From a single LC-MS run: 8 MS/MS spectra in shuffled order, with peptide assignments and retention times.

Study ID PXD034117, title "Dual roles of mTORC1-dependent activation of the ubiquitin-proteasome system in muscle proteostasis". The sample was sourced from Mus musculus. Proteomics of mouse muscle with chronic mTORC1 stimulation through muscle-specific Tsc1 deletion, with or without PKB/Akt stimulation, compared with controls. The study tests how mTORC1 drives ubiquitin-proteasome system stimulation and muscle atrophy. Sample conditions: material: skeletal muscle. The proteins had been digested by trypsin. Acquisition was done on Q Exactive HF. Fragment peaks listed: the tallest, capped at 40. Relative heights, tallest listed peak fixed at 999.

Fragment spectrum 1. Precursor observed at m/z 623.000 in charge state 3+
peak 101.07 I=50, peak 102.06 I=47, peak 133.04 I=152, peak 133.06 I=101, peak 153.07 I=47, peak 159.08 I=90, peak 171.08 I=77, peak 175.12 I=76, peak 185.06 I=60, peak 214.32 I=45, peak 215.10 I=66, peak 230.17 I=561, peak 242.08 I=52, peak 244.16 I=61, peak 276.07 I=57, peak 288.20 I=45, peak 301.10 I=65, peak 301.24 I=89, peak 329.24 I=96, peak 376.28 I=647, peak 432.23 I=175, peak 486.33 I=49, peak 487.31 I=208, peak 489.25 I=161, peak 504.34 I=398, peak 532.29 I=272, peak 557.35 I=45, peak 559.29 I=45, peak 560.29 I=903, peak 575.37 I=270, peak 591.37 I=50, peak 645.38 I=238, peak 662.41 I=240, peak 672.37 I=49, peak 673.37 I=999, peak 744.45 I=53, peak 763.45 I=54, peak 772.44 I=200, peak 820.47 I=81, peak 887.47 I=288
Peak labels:
  101.07 Imm-Q
  133.04 Imm-C(cam)
  159.08 int(GT)
  215.10 int(VD)
  230.17 intact tag
  244.16 y2-NH3^2
  276.07 int(DC(+57.02))
  376.28 y1
  432.23 b2
  486.33 y2-H2O
  487.31 y2-NH3
  489.25 b3
  504.34 y2
  532.29 a4
  560.29 b4
  575.37 y3
  645.38 y4-NH3
  662.41 y4
  673.37 b5
  744.45 a6
  763.45 y5
  772.44 b6
  820.47 y6
  887.47 b7
Peptide: (+229.16)-SDGALVDC(+57.02)GTSAQK(+229.16) (0.90)
RT (min): 33.3

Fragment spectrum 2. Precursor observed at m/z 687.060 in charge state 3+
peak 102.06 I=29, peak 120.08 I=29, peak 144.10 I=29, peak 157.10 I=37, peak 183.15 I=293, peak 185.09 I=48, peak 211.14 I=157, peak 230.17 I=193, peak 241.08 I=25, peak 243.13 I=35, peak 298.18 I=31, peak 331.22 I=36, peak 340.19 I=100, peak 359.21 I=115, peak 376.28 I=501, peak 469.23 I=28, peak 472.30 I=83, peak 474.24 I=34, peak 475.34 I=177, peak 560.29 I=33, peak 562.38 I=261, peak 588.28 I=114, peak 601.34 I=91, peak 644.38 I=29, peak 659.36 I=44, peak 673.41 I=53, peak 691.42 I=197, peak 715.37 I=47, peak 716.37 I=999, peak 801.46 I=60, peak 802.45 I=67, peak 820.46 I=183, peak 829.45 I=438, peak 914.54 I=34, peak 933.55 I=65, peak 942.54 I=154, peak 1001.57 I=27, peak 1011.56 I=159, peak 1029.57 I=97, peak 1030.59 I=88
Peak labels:
  102.06 Imm-E
  157.10 int(SP-CO)
  183.15 int(PL-CO)
  185.09 int(SP)
  211.14 int(PL)
  230.17 intact tag
  243.13 int(LE)
  298.18 int(LSP)
  331.22 a1
  340.19 int(PLE)
  359.21 b1
  376.28 y1
  469.23 int(PLEE)
  472.30 b2
  475.34 y2
  562.38 y3
  601.34 b3
  673.41 y4-H2O
  691.42 y4
  716.37 b4
  801.46 a5
  802.45 y5-H2O
  820.46 y5
  829.45 b5
  914.54 a6
  933.55 y6
  942.54 b6
  1001.57 a7
  1011.56 b7-H2O
  1029.57 b7
  1030.59 y7
Peptide: (+229.16)-ELEDLLSPLEESVK(+229.16) (0.99)
RT (min): 90.8

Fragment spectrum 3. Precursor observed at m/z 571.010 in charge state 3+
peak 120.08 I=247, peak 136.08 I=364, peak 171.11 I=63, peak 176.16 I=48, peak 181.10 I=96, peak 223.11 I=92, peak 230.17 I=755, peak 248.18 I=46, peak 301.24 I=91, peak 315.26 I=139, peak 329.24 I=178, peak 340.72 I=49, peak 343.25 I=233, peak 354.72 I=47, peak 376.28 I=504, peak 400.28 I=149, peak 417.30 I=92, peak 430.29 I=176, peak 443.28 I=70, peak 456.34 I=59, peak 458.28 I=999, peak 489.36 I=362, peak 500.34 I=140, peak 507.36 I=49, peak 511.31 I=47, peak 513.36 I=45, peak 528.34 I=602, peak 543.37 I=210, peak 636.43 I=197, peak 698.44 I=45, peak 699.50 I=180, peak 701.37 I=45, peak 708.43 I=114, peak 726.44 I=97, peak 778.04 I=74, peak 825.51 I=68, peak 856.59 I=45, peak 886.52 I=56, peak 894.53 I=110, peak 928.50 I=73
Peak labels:
  120.08 Imm-F
  136.08 Imm-Y
  230.17 intact tag
  315.26 a1
  343.25 b1
  376.28 y1
  400.28 b2
  489.36 y2
  500.34 a3
  511.31 b3-NH3
  528.34 b3
  636.43 y3
  698.44 a5
  708.43 b5-H2O
  726.44 b5
  825.51 b6
  886.52 y5
  894.53 b7-H2O
Peptide: (+229.16)-IGQPTVSYFLK(+229.16) (0.90)
RT (min): 75.5

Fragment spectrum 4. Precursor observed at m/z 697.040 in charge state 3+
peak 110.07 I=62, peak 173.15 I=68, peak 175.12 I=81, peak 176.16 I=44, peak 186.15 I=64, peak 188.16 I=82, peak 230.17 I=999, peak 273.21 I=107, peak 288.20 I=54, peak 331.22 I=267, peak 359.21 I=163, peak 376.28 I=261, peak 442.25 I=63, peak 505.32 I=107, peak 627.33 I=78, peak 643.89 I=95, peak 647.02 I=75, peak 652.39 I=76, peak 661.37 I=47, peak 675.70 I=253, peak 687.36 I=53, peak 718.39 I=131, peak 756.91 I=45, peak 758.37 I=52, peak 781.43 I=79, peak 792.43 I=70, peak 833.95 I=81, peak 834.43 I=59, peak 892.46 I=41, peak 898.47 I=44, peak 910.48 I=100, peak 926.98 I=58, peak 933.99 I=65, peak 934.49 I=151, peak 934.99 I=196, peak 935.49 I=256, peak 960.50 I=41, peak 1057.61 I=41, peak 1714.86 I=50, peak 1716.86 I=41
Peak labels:
  230.17 intact tag
  331.22 a1
  359.21 b1
  376.28 y1
  442.25 b2-CH4SO
  505.32 y2
  627.33 b4-CH4SO
  652.39 y3
  675.70 prec-CH4SO^3
  756.91 y8^2
  758.37 b5-CH4SO
  781.43 y4
  792.43 y9^2
  892.46 y5-H2O
  910.48 y5
Peptide: (+229.16)-EM(+15.99)ANMK(+229.16)EEFEK(+229.16) (0.95)
RT (min): 43.5

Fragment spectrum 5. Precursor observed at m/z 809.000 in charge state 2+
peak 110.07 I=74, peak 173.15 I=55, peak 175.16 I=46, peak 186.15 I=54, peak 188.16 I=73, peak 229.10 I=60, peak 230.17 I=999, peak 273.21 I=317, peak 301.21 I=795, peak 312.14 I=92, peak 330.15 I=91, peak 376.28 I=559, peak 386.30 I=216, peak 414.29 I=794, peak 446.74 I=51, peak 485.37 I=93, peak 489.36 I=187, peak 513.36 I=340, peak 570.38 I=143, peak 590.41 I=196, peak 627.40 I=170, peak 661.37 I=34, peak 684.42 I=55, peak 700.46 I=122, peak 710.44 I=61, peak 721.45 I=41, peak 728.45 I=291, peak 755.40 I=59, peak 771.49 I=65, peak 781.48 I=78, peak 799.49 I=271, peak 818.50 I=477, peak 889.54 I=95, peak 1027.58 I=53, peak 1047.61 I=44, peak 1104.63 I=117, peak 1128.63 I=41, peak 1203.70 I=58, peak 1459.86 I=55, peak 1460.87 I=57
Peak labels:
  229.10 int(PM)
  230.17 intact tag
  273.21 a1
  301.21 b1
  312.14 int(PMT-H2O)
  330.15 int(PMT)
  376.28 y1
  386.30 a2
  414.29 b2
  485.37 a3
  489.36 y2
  513.36 b3
  570.38 b4
  590.41 y3
  627.40 b5
  700.46 a6
  710.44 b6-H2O
  721.45 y4
  728.45 b6
  771.49 a7
  781.48 b7-H2O
  799.49 b7
  818.50 y5
  889.54 y6
  1027.58 b9
  1047.61 y8
  1104.63 y9
  1128.63 b10
  1203.70 y10
Peptide: (+229.16)-ALVGGTAPMTIK(+229.16) (0.99)
RT (min): 59.3

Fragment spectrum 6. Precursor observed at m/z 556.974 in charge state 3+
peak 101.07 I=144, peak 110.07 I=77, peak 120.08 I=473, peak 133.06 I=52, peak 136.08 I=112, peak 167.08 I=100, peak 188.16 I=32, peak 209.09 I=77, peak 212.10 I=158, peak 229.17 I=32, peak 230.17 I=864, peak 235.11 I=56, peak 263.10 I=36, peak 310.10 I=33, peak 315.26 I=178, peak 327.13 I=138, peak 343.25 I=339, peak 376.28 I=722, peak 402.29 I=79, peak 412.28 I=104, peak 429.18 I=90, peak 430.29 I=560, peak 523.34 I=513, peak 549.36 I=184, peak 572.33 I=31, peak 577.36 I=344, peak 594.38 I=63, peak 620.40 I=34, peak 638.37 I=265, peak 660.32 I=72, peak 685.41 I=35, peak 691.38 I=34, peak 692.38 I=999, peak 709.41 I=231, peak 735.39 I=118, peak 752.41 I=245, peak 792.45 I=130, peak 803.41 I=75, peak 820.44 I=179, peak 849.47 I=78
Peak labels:
  101.07 Imm-Q
  120.08 Imm-F
  212.10 int(PN)
  230.17 intact tag
  235.11 int(SF)
  263.10 int(FD)
  315.26 a1
  327.13 int(PND)
  343.25 b1
  376.28 y1
  402.29 a2
  412.28 b2-H2O
  430.29 b2
  523.34 y2
  549.36 a3
  577.36 b3
  638.37 y3
  692.38 b4
  735.39 y4-NH3
  752.41 y4
  792.45 a5
  803.41 b5-NH3
  820.44 b5
  849.47 y5
Peptide: (+229.16)-LSFDQPNDFK(+229.16) (0.99)
RT (min): 61.0

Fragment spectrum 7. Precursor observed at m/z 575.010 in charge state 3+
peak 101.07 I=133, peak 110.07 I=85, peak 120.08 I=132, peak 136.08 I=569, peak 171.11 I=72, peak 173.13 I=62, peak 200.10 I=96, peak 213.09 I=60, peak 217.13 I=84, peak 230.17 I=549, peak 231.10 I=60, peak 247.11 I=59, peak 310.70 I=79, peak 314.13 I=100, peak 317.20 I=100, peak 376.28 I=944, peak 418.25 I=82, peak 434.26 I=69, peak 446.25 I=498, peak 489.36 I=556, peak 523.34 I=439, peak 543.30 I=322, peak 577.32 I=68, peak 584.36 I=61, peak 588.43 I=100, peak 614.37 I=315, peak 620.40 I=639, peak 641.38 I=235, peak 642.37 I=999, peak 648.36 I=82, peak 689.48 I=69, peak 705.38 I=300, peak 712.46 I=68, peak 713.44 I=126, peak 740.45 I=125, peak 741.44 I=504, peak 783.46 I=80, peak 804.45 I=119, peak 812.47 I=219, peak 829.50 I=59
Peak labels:
  230.17 intact tag
  376.28 y1
  489.36 y2
  577.32 b3
  584.36 b4-CH4SO
  588.43 y3
  641.38 b5-CH4SO
  648.36 b4
  689.48 y4
  705.38 b5
  740.45 b6-CH4SO
  804.45 b6
Peptide: (+229.16)-M(+15.99)LSAGVTETVLK(+229.16) (0.99)
RT (min): 58.8

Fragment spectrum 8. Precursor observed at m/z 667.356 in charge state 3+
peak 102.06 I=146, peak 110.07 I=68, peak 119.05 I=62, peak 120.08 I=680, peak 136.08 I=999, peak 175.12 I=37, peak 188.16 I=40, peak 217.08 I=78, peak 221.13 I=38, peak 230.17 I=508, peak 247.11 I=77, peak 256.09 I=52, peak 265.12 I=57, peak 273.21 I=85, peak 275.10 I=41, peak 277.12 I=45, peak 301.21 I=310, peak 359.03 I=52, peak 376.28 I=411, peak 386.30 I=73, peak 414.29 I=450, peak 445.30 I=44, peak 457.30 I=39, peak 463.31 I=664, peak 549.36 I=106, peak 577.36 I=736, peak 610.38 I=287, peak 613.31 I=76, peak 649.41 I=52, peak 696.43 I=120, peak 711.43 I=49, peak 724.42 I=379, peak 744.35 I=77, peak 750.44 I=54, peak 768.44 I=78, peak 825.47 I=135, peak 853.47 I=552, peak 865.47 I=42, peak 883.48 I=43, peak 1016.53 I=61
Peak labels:
  102.06 Imm-E
  120.08 Imm-F
  136.08 Imm-Y
  217.08 int(TD)
  230.17 intact tag
  247.11 int(YT-H2O)
  265.12 int(YT)
  273.21 a1
  277.12 int(FE)
  301.21 b1
  376.28 y1
  386.30 a2
  414.29 b2
  463.31 y2
  549.36 a3
  577.36 b3
  610.38 y3
  696.43 a4
  711.43 y4
  724.42 b4
  750.44 y5-H2O
  768.44 y5
  825.47 a5
  853.47 b5
  865.47 y6-H2O
  883.48 y6
  1016.53 b6
Peptide: (+229.16)-ALYFEYTDGTFSK(+229.16) (0.99)
RT (min): 74.0